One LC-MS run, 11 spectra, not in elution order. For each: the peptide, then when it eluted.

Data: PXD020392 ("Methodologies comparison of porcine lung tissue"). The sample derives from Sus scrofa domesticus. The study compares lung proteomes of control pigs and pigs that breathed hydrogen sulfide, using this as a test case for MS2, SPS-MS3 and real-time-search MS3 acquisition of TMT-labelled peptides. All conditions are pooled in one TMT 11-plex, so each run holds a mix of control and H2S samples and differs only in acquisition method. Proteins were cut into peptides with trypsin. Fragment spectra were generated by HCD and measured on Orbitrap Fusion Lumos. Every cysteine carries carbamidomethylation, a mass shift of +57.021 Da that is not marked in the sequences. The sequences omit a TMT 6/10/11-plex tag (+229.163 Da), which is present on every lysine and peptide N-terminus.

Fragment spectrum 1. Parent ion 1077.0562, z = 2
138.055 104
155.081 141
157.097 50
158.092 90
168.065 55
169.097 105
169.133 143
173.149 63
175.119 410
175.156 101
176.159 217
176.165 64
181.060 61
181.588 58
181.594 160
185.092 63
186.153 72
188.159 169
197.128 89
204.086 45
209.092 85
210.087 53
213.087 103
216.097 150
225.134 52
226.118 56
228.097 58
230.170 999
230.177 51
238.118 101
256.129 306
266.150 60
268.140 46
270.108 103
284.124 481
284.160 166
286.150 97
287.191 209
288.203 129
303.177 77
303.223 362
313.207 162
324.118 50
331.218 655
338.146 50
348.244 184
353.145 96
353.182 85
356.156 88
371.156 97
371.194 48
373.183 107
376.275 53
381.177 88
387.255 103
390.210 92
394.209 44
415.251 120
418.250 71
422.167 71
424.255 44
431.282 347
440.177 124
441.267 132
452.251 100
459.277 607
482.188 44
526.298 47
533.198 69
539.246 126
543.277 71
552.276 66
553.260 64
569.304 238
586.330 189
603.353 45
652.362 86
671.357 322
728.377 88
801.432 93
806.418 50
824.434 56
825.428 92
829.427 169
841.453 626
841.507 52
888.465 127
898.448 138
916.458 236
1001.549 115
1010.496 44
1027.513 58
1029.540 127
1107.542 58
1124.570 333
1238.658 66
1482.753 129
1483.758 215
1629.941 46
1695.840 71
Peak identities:
175.119 → y1 +R
303.177 → y2 +Q
390.210 → y3 +S
586.330 → y5 +PV
841.453 → y8 +PAS
1027.513 → y10 +GE
1124.570 → y11 +P
1482.753 → y15
331.218 → b1 +T
459.277 → b2 +Q
671.357 → b4 +PD
728.377 → b5 +G
829.427 → b6 +T
916.458 → b7 +S
1029.540 → b8 +I
158.092 → y1-NH3
286.150 → y2-NH3
373.183 → y3-NH3
569.304 → y5-NH3
824.434 → y8-NH3
1010.496 → y10-NH3
1107.542 → y11-NH3
441.267 → b2-H2O
898.448 → b7-H2O
303.223 → a1
431.282 → a2
801.432 → a6
888.465 → a7
1001.549 → a8
155.081 → internal PG
157.097 → internal SP-CO
169.097 → internal PA
169.133 → internal PV-CO
185.092 → internal SP
197.128 → internal PV
213.087 → internal PD
216.097 → internal SQ
226.118 → internal QP
238.118 → internal PAS-H2O
256.129 → internal PAS
266.150 → internal SPV-H2O
270.108 → internal PDG
284.124 → internal PGE
284.160 → internal SPV
353.182 → internal PASP
371.156 → internal PDGT
371.194 → internal SPVS
381.177 → internal PGEP
452.251 → internal PASPV
539.246 → internal PGEPAS
230.170 → whole tag
1483.758 → y15 isotope
Assignment: TQPDGTSIPGEPASPVSQR - 99%
Retention time: 88.9 min

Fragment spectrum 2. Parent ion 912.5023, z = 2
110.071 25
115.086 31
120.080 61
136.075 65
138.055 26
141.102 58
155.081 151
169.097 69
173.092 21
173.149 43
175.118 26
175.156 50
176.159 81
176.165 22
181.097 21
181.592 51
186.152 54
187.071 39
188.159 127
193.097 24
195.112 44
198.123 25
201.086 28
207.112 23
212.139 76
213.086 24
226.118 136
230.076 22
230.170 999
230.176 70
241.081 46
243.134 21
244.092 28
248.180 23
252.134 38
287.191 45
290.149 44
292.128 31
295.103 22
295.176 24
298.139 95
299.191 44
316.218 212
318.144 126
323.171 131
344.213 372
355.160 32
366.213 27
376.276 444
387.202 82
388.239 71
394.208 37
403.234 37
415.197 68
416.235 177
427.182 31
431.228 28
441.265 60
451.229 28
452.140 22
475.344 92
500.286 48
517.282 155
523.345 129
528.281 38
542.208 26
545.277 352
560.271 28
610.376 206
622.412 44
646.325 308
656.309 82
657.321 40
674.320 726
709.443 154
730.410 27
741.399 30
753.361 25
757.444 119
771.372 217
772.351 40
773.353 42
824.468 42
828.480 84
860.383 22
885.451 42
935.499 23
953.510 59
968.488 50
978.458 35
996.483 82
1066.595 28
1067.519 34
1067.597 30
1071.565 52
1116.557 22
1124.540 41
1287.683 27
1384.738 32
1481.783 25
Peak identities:
376.276 → y1 +K
475.344 → y2 +V
622.412 → y3 +F
709.443 → y4 +S
824.468 → y5 +D
953.510 → y6 +E
1066.595 → y7 +L
344.213 → b1 +N
441.265 → b2 +P
935.499 → y6-H2O
316.218 → a1
120.080 → imm F
136.075 → imm Y
230.170 → whole tag
1067.597 → y7 isotope
Assignment: NPPGYLEDSFVK - 99%
Probably co-isolated: GEEEPPQAGPAEEDGGEAFSFK [z=3] - b2 416.235, y2 523.345, b3 545.277, y3 610.376, b4 674.320, y4 757.444, b5 771.372, y5 828.480, b7 996.483, b8 1067.519, y8 1071.565, b9 1124.540
Retention time: 124.0 min

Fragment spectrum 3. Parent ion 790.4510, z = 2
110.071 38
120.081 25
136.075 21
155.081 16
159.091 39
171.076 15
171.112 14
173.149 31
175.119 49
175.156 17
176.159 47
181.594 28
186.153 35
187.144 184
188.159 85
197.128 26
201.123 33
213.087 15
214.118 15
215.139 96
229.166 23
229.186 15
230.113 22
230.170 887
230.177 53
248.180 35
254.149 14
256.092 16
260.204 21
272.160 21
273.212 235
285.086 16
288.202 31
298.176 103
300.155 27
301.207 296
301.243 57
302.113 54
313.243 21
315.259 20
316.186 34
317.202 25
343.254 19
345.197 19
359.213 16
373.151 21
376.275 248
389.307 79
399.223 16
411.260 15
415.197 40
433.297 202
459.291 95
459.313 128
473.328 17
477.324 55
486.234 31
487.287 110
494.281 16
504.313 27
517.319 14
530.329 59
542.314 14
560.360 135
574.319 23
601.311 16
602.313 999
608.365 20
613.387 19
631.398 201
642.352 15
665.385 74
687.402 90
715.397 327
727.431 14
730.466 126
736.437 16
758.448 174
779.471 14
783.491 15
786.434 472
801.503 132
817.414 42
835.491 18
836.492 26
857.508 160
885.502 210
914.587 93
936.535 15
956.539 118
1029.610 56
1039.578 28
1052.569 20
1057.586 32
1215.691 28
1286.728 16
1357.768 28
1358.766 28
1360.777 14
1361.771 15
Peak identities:
376.275 → y1 +K
301.207 → b1 +A
487.287 → b2 +W
602.313 → b3 +D
715.397 → b4 +I
786.434 → b5 +A
885.502 → b6 +V
956.539 → b7 +A
1057.586 → b8 +T
459.313 → y2-CH4SO
560.360 → y3-CH4SO
631.398 → y4-CH4SO
730.466 → y5-CH4SO
801.503 → y6-CH4SO
914.587 → y7-CH4SO
1029.610 → y8-CH4SO
1215.691 → y9-CH4SO
1039.578 → b8-H2O
273.212 → a1
459.291 → a2
574.319 → a3
687.402 → a4
857.508 → a6
758.448 → parent-CH4SO 2+
171.112 → internal AV
254.149 → internal VAT-H2O
272.160 → internal VAT
300.155 → internal DIA
302.113 → internal WD
399.223 → internal DIAV
415.197 → internal WDI
486.234 → internal WDIA
159.091 → imm W
230.170 → whole tag
Assignment: AWDIAVATM(ox)K - 99%
Retention time: 123.6 min

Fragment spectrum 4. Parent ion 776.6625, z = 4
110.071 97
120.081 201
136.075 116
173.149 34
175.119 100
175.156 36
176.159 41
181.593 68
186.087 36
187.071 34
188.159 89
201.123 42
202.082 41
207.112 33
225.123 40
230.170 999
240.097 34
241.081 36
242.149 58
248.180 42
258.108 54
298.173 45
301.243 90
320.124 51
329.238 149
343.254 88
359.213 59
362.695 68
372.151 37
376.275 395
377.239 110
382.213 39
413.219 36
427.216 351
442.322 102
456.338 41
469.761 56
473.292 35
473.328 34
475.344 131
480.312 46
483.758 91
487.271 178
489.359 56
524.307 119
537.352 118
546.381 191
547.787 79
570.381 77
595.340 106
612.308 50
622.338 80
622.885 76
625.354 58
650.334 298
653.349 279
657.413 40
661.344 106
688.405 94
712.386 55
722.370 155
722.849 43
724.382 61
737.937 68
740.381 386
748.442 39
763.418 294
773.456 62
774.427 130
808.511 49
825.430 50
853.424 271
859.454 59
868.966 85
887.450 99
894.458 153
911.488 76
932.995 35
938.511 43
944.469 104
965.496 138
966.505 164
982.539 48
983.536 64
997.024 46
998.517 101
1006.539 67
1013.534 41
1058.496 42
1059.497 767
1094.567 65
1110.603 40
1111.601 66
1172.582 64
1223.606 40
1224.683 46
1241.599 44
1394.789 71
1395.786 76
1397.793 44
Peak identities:
175.119 → y1 +R
661.344 → y5
774.427 → y6 +L
911.488 → y7 +H
998.517 → y8 +S
1111.601 → y9 +L
1013.534 → y15 2+
359.213 → b1 +E
487.271 → b2 +Q
650.334 → b3 +Y
763.418 → b4 +L
894.458 → b5 +M
965.496 → b6 +A
868.966 → b11 2+
932.995 → b12 2+ +Q
997.024 → b13 2+ +Q
1094.567 → y9-NH3
547.787 → y9-NH3 2+
622.338 → a3
372.151 → internal DQQ
110.071 → imm H
136.075 → imm Y
230.170 → whole tag
966.505 → b6 isotope
Assignment: EQYLMAIADKDQQLSHLQNLMR - 90%
Probably co-isolated: VLQSFSDGLK [z=2] - y1 376.275, b2 442.322, y2 489.359, y3 546.381, b3 570.381, b4 657.413, y5 748.442, y7 982.539, b7 1006.539, y8 1110.603
Retention time: 153.0 min

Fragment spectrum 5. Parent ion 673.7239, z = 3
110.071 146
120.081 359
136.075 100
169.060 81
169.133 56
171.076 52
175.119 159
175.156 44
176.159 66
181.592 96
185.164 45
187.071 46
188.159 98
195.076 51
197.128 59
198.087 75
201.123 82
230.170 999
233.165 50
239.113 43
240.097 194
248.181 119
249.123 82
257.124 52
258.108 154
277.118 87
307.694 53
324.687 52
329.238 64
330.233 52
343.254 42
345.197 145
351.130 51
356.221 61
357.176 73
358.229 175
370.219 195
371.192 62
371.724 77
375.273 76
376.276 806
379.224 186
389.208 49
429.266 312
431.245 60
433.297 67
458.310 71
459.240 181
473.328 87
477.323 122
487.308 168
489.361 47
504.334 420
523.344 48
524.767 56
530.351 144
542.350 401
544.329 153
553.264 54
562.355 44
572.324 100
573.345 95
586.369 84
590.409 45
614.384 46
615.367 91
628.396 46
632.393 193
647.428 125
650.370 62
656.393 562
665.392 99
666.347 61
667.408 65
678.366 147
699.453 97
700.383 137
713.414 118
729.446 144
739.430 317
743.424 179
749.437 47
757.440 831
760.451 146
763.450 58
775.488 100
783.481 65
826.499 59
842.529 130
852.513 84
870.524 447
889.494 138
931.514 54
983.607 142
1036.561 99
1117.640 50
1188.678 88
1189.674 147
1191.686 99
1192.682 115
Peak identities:
376.276 → y1 +K
504.334 → y2 +Q
632.393 → y3 +Q
760.451 → y4 +Q
889.494 → y5 +E
1036.561 → y6 +F
358.229 → b1 +Q
429.266 → b2 +A
542.350 → b3 +L
656.393 → b4 +N
757.440 → b5 +T
870.524 → b6 +L
983.607 → b7 +L
487.308 → y2-NH3
614.384 → y3-H2O
615.367 → y3-NH3
743.424 → y4-NH3
739.430 → b5-H2O
852.513 → b6-H2O
330.233 → a1
628.396 → a4
729.446 → a5
842.529 → a6
240.097 → internal EQ-H2O
249.123 → internal FE-CO
257.124 → internal QQ
258.108 → internal EQ
277.118 → internal FE
120.081 → imm F
230.170 → whole tag
Assignment: QALNTLLFEQQQK - 99%
Retention time: 133.1 min

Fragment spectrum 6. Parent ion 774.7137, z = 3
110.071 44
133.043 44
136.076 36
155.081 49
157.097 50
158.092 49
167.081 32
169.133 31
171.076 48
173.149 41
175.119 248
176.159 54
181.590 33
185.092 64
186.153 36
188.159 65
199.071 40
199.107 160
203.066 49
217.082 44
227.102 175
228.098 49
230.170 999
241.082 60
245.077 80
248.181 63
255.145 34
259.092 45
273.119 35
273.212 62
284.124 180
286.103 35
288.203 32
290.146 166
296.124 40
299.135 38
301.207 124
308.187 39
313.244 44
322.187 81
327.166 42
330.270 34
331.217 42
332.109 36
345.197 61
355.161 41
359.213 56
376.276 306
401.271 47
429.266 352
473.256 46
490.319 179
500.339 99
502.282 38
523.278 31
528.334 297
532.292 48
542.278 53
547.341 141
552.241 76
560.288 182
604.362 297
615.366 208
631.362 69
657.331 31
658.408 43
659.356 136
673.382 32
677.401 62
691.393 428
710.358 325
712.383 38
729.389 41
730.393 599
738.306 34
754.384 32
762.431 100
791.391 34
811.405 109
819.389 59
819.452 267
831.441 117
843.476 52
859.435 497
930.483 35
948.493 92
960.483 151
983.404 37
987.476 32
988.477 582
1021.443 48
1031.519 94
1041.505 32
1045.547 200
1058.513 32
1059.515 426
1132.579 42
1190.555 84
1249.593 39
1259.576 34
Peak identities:
376.276 → y1 +K
490.319 → y2 +N
547.341 → y3 +G
604.362 → y4 +G
691.393 → y5 +S
762.431 → y6 +A
819.452 → y7 +G
948.493 → y8 +E
1045.547 → y9 +P
523.278 → y9 2+
1132.579 → y10 +S
301.207 → b1 +A
429.266 → b2 +Q
528.334 → b3 +V
615.366 → b4 +S
730.393 → b5 +D
859.435 → b6 +E
988.477 → b7 +E
1059.515 → b8 +A
1190.555 → b9 +M
673.382 → y5-H2O
930.483 → y8-H2O
712.383 → b5-H2O
1041.505 → b8-H2O
1259.576 → b10-H2O
273.212 → a1
401.271 → a2
500.339 → a3
831.441 → a6
960.483 → a7
1031.519 → a8
157.097 → internal SP-CO
167.081 → internal SP-H2O
185.092 → internal SP
199.107 → internal PE-CO
203.066 → internal SD
217.082 → internal DE-CO
227.102 → internal PE
241.082 → internal EE-H2O
245.077 → internal DE
259.092 → internal EE
273.119 → internal GASG
284.124 → internal PEG
332.109 → internal SDE
355.161 → internal PEGA
230.170 → whole tag
Assignment: AQVSDEEAMSPEGASGGNK - 99%
Retention time: 83.5 min

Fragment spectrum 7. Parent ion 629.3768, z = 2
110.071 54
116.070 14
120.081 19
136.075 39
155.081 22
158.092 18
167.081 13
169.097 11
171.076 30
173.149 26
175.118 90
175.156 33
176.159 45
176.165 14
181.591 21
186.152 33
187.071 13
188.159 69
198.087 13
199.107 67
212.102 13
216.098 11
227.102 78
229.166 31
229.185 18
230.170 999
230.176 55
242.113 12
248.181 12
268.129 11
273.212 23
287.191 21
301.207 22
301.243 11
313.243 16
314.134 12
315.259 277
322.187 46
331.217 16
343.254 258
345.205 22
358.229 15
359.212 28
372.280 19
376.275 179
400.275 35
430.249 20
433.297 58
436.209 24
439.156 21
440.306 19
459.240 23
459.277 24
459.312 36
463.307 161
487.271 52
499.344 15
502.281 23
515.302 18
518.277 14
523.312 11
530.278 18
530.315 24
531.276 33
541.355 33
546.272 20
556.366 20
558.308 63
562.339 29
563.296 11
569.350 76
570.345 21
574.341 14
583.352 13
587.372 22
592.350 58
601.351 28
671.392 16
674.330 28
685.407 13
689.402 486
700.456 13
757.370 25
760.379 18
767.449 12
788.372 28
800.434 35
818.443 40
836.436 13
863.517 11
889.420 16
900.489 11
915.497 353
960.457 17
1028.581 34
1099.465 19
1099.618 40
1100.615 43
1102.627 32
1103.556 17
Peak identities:
376.275 → y1 +K
463.307 → y2 +S
592.350 → y3 +E
689.402 → y4 +P
345.205 → y4 2+
818.443 → y5 +E
915.497 → y6 +P
343.254 → b1 +L
440.306 → b2 +P
569.350 → b3 +E
574.341 → y3-H2O
671.392 → y4-H2O
800.434 → y5-H2O
315.259 → a1
541.355 → a3
314.134 → internal PES
230.170 → whole tag
Assignment: LPEPESK - 99%
Retention time: 79.2 min

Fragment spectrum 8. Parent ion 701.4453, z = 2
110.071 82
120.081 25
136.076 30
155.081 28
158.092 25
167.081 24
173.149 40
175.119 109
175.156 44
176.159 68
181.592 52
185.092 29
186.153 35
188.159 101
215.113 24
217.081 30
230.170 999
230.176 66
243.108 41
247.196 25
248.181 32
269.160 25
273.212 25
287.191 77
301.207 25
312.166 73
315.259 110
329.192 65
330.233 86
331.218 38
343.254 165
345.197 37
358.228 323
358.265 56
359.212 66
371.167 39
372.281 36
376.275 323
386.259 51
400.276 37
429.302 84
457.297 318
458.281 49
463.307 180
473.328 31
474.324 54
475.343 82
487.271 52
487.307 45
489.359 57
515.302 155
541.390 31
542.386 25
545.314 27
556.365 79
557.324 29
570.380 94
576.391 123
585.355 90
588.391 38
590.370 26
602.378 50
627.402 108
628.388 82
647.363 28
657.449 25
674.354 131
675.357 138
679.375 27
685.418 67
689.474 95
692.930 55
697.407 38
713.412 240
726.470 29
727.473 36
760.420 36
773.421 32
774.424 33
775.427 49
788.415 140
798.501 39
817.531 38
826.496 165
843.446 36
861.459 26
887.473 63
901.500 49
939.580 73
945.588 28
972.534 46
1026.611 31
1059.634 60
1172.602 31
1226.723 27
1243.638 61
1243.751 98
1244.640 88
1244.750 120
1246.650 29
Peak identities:
376.275 → y1 +K
463.307 → y2 +S
576.391 → y3 +L
689.474 → y4 +L
817.531 → y5 +Q
945.588 → y6 +Q
1059.634 → y7 +N
343.254 → b1 +L
457.297 → b2 +N
585.355 → b3 +Q
713.412 → b4 +Q
826.496 → b5 +L
939.580 → b6 +L
1026.611 → b7 +S
358.265 → y1-H2O
315.259 → a1
429.302 → a2
685.418 → a4
798.501 → a5
692.930 → parent-NH3 2+
371.167 → internal NQQ
230.170 → whole tag
Assignment: LNQQLLSK - 99%
Probably co-isolated: DLSEVSETTESTDVK [z=3] - b2 458.281, y2 475.343, b3 545.314, y3 590.370, b4 674.354, b5 773.421
Retention time: 105.9 min

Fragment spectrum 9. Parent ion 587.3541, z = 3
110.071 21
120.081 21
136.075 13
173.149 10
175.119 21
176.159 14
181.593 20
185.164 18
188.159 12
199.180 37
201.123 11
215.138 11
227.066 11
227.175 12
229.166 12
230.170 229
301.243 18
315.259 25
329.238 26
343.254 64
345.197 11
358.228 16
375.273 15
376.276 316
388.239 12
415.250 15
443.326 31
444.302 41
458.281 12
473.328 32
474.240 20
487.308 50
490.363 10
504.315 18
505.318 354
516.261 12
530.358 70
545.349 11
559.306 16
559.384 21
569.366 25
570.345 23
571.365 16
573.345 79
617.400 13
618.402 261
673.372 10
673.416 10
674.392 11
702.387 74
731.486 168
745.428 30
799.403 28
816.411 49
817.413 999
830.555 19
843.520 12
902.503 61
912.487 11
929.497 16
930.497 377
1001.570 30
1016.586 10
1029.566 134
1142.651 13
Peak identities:
376.276 → y1 +K
505.318 → y2 +E
618.402 → y3 +L
731.486 → y4 +L
830.555 → y5 +V
343.254 → b1 +L
444.302 → b2 +T
573.345 → b3 +E
702.387 → b4 +E
817.413 → b5 +D
930.497 → b6 +L
1029.566 → b7 +V
1142.651 → b8 +L
487.308 → y2-H2O
799.403 → b5-H2O
912.487 → b6-H2O
315.259 → a1
545.349 → a3
674.392 → a4
902.503 → a6
1001.570 → a7
199.180 → internal LL-CO
227.175 → internal LL
230.170 → whole tag
Assignment: LTEEDLVLLEK - 99%
Retention time: 148.1 min

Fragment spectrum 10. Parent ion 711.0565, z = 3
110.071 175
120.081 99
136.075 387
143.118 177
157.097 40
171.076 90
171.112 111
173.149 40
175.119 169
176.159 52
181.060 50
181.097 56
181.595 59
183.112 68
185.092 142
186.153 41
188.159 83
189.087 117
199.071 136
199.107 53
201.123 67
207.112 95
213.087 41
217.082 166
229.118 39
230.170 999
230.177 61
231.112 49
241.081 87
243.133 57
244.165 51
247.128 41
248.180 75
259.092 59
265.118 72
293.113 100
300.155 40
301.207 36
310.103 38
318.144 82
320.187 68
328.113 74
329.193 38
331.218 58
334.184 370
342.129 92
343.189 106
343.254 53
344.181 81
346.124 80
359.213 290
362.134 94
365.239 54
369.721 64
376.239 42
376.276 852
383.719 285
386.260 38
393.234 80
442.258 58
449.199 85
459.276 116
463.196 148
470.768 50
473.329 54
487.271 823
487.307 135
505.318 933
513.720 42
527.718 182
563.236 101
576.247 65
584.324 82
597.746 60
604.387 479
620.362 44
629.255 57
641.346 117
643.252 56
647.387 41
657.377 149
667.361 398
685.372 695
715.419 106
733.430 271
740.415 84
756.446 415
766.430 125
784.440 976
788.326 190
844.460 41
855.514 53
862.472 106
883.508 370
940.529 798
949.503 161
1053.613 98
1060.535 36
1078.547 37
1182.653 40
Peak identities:
376.276 → y1 +K
505.318 → y2 +E
604.387 → y3 +V
733.430 → y4 +E
862.472 → y5 +E
949.503 → y6 +S
1078.547 → y7 +E
359.213 → b1 +E
487.271 → b2 +Q
584.324 → b3 +P
685.372 → b4 +T
784.440 → b5 +V
883.508 → b6 +V
940.529 → b7 +G
1053.613 → b8 +L
1182.653 → b9 +E
487.307 → y2-H2O
715.419 → y4-H2O
844.460 → y5-H2O
1060.535 → y7-H2O
667.361 → b4-H2O
766.430 → b5-H2O
331.218 → a1
459.276 → a2
657.377 → a4
756.446 → a5
855.514 → a6
143.118 → internal GL-CO
157.097 → internal VG
171.112 → internal GL
181.097 → internal PT-H2O
183.112 → internal TV-H2O
189.087 → internal ES-CO
199.071 → internal ES-H2O
199.107 → internal PT
201.123 → internal TV
217.082 → internal ES
229.118 → internal EV
241.081 → internal EE-H2O
243.133 → internal LE
259.092 → internal EE
300.155 → internal GLE
328.113 → internal ESE-H2O
346.124 → internal ESE
230.170 → whole tag
Assignment: EQPTVVGLESEEVEK - 99%
Retention time: 116.1 min

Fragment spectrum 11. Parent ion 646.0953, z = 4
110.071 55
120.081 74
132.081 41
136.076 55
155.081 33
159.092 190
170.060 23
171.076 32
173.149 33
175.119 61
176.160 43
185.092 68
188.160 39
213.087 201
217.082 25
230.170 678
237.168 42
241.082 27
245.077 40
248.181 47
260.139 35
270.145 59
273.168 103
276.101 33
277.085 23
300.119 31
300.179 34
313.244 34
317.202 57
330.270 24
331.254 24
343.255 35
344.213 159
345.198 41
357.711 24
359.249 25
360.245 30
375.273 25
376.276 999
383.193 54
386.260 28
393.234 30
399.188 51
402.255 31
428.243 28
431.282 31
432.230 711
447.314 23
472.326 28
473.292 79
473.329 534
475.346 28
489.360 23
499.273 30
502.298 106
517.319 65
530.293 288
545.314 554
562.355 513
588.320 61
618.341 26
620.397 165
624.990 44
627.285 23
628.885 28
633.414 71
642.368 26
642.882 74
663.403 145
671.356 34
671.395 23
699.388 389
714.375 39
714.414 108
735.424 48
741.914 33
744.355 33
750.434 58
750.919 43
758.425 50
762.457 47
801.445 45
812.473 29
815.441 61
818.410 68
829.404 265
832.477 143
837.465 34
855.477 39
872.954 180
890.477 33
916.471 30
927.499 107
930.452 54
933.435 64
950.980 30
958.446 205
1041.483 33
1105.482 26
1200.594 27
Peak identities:
376.276 → y1 +K
562.355 → y2 +W
663.403 → y3 +T
750.434 → y4 +S
837.465 → y5 +S
317.202 → b1 +S
432.230 → b2 +D
545.314 → b3 +L
642.368 → b4 +P
699.388 → b5 +G
812.473 → b6 +L
927.499 → b7 +D
642.882 → b8 2+ +K
750.919 → b10 2+ +DT
815.441 → b11 2+ +E
872.954 → b12 2+ +D
916.471 → b13 2+ +S
359.249 → y1-NH3
273.168 → y2-NH3 2+
741.914 → b10-H2O 2+
950.980 → b14-H2O 2+
517.319 → a3
671.395 → a5
155.081 → internal PG
217.082 → internal DT
245.077 → internal ED
383.193 → internal DLPG
473.292 → internal DK
588.320 → internal DKD
855.477 → internal PGLDKD
159.092 → imm W
230.170 → whole tag
Assignment: SDLPGLDKDTEDSSTWK - 99%
Probably co-isolated: NWPSDEM(ox)PDFPK [z=3] - y2 473.329, b2 530.293, y3 620.397, b4 714.375, y4 735.424, b5 829.404, y5 832.477, b6 958.446, b7 1105.482
Retention time: 121.8 min